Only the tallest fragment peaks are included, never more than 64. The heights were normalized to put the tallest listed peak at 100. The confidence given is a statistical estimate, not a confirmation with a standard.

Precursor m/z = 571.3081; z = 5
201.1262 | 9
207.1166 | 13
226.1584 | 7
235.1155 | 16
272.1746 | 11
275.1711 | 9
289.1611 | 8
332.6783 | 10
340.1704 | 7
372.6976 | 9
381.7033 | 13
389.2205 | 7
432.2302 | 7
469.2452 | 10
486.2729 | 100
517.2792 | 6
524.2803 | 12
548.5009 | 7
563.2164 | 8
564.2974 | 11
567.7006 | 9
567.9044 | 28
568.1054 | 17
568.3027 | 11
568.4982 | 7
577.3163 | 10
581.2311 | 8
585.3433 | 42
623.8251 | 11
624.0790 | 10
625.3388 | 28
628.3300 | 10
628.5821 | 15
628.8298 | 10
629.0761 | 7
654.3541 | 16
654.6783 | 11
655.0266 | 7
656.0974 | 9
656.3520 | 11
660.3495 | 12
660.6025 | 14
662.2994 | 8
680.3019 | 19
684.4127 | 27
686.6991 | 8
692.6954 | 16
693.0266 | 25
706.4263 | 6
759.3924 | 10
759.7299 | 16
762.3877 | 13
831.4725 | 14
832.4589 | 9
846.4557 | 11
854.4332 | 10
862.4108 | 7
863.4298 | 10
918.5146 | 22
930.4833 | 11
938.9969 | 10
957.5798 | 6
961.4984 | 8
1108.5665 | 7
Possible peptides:
1. DVKPHSLDGLRPDEFLGLTHTYSVR: 0.90
Elemental formula: C127H198N36O39
Monoisotopic mass: 2851.4617 Da
Error: +14.9 ppm
Matched intensity: 35%
Cleavages seen: 10 of 24
Organism: Homo sapiens
Residues whose order the peaks leave open: D1-H5, G9-L16, Y22-R25
Assigned peaks: b_5++ at 289.1611, b_6++ at 332.6783, y_6-H2O++ at 372.6976, y_6++ at 381.7033, b_7++ at 389.2205, y_7++ at 432.2302, y_9++ at 517.2792, y_4 at 524.2803, parent-H2O^5 at 567.7006, parent-NH3^5 at 567.9044, parent-NH3^5 iso1 at 568.1054, parent-NH3^5 iso2 at 568.3027, parent-NH3^5 iso3 at 568.4982, b_5 at 577.3163, y_5 at 625.3388, y_17+++ at 654.3541, y_18+++ at 692.6954, y_18+++ iso1 at 693.0266, y_20+++ at 759.3924, y_20+++ iso1 at 759.7299, y_6 at 762.3877, b_17-NH3++ at 930.4833, b_17++ at 938.9969
Looks chimeric with: SDQSYVISFVVPNQK/3 at m/z 570.97, with y_4 at 486.2729, y_5 at 585.3433, y_6 at 684.4127, y_8 at 918.5146

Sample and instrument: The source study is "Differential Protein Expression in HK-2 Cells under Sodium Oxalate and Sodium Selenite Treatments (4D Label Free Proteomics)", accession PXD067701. The sample under study is from Homo sapiens. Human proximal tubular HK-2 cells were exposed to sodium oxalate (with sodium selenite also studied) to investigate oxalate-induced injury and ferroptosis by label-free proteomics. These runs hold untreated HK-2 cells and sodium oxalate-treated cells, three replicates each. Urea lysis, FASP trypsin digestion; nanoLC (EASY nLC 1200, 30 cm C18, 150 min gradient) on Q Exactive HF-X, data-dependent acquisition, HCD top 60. Conditions of this sample: strain: HK-2; material: cells. The protein sample was treated with trypsin for digestion. The fragments were produced by HCD.